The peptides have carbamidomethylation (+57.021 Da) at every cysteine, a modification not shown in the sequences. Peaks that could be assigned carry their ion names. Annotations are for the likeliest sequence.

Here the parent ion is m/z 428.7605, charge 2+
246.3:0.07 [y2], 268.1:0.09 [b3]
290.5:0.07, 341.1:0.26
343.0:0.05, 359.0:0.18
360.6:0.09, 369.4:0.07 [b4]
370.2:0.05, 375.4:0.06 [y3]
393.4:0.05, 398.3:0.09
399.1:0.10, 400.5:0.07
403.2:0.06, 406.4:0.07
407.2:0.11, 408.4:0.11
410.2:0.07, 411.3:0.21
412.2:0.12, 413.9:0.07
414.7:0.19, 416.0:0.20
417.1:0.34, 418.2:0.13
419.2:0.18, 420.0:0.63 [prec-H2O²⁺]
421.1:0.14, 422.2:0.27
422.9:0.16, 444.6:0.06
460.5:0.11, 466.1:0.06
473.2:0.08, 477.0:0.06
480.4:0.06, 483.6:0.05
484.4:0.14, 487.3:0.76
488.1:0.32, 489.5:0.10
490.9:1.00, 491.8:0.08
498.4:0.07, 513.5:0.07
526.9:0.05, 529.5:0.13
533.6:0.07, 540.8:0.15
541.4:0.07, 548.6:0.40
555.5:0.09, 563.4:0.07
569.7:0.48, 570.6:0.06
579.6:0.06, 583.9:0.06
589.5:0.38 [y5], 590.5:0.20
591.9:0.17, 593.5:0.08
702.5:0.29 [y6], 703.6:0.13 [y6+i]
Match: GPLTLEVK (99%)
Elemental formula: C39H69N9O12
Calculated mass: 855.5066 Da
Explained intensity: 17%
Bonds covered: 5 of 7
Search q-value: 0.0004
Order taken from the database: G1-P2, V7-K8

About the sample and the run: This sample is of Selaginella moellendorffii origin. The digest was prepared with trypsin. Measured on Orbitrap Fusion Lumos. Expect fragment mass errors of up to 0.5 m/z.